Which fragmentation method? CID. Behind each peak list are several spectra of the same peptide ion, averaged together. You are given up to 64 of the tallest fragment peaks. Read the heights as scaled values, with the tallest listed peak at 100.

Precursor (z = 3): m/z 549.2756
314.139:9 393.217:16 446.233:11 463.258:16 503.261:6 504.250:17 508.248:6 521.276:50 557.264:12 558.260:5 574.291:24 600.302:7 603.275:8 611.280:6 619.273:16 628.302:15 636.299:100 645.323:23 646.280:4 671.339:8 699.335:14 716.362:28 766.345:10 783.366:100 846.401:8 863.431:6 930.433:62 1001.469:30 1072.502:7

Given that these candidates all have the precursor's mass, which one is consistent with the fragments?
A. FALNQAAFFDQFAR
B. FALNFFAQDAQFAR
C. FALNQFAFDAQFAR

Which one? A, FALNQAAFFDQFAR. Count of matched b and y ions: 12 for A, 3 for B and 5 for C.

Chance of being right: 99%
Explained peaks:
* 314.139 = internal NQA
* 393.217 = y3
* 446.233 = b4
* 503.261 = y4-H2O
* 504.250 = y4-NH3
* 521.276 = y4
* 557.264 = b5-NH3
* 558.260 = b5-NH3 isotope
* 574.291 = b5
* 619.273 = y5-NH3
* 628.302 = b6-NH3
* 636.299 = y5
* 645.323 = b6
* 699.335 = b7-NH3
* 716.362 = b7
* 766.345 = y6-NH3
* 783.366 = y6
* 846.401 = b8-NH3
* 863.431 = b8
* 930.433 = y7
* 1001.469 = y8
* 1072.502 = y9